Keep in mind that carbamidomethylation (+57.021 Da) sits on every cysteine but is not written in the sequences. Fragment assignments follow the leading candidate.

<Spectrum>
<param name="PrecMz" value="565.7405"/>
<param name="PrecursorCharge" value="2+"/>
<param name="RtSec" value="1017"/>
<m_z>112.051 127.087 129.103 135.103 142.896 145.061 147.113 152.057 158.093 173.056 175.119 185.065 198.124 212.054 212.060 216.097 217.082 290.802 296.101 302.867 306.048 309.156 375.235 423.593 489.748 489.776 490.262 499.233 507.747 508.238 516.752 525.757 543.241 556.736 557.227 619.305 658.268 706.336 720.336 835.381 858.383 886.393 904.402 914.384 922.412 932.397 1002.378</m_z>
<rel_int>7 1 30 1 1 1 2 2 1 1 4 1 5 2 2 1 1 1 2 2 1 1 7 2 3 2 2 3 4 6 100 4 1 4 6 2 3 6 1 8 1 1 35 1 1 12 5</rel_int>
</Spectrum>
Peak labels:
ion	m/z
y1 +R	175.119
y3 +SI	375.235
y4 +D	490.262
y5 +E	619.305
y6 +S	706.336
y7 +E	835.381
y8 +S(ph)	1002.378
b2 +KS(ph)	296.101
y1-NH3	158.093
y8-H3PO4	904.402
b2-H3PO4	198.124
b5-H3PO4	543.241
b6-H3PO4	658.268
b8-H3PO4	858.383
p-H3PO4(2+)	516.752
p-H2O(2+)	556.736
p-NH3(2+)	557.227
internal ES	217.082
Peptide: KS(ph)ESEDSIR
How sure: 0.99
Runners-up: nothing close
Backbone bonds with an ion: 7 of 8; Measured neutral mass: 1129.466 Da; Order not fixed by the main ion series: S7-I8

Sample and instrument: Source organism: Homo sapiens. Conditions of this sample: material: brain tissue, entorhinal cortex; clinical group: Alzheimer's disease (Braak stage III-IV); extract: Fe(III)-IMAC phosphopeptide enrichment. Protease used: trypsin. Fragmentation by HCD; spectra measured on Q Exactive HF.